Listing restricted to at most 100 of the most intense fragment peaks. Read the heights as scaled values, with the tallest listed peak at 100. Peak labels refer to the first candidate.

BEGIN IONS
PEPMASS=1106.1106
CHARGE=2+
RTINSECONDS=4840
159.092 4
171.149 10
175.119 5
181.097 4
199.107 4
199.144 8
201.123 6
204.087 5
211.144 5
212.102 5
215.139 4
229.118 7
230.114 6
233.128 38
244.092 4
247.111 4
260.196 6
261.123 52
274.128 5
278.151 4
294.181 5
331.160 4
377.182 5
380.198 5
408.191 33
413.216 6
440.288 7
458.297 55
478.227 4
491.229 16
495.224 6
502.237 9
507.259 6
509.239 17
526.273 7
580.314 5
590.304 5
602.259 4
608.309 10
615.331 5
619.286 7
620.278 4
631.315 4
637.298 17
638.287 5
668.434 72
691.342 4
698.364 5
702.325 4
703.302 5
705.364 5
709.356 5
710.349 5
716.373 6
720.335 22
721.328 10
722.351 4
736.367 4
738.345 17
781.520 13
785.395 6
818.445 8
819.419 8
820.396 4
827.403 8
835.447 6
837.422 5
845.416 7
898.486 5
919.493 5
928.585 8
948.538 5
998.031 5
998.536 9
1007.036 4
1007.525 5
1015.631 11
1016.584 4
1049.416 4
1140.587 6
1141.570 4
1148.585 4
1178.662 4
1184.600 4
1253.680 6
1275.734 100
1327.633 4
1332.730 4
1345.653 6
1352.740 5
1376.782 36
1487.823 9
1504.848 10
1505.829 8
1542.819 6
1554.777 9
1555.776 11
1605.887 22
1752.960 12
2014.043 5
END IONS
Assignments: [(171.149, "a2"), (181.097, "int. TP-H2O"), (199.107, "int. TP"), (199.144, "b2"), (211.144, "int. LP"), (212.102, "int. TQ-H2O"), (215.139, "int. TI"), (230.114, "int. TQ"), (233.128, "int. PY-CO"), (260.196, "y2"), (261.123, "int. PY"), (331.160, "int. TQT"), (377.182, "int. FTQ"), (408.191, "int. PYF"), (440.288, "y4-H2O"), (458.297, "y4"), (478.227, "int. FTQT"), (495.224, "int. PYSF"), (507.259, "int. VPYF"), (509.239, "int. PYFT"), (608.309, "int. PYSFL"), (637.298, "int. PYFTQ"), (668.434, "y6"), (705.364, "int. PYSFLP"), (738.345, "int. PYFTQT"), (781.520, "y7"), (928.585, "y8"), (998.031, "y17-H2O(2+)"), (998.536, "y17-NH3(2+)"), (1007.036, "y17(2+)"), (1275.734, "y11"), (1376.782, "y12"), (1487.823, "y13-NH3"), (1504.848, "y13"), (1605.887, "y14"), (1752.960, "y15")]
Putative peptide: VVPYFTQTPYSFLPLPTIK
Conf.: 99%
Modified residues: none; Share of listed intensity explained: 62%; Bond coverage: 11 of 18; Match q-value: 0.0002; From protein: Basement membrane-specific heparan sulfate proteoglycan core protein (HSPG2, P98160); Protein positions: 3662-3680; Organism: Homo sapiens; Observed mass: 2210.207 Da; Order not fixed by the main ion series: P3-Y4, P9-S11, P14-L15, P16-T17, I18-K19

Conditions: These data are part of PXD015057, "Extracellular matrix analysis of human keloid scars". This one is from Homo sapiens. Digestion was done with trypsin. The mass spectrometer used for acquisition was Q Exactive.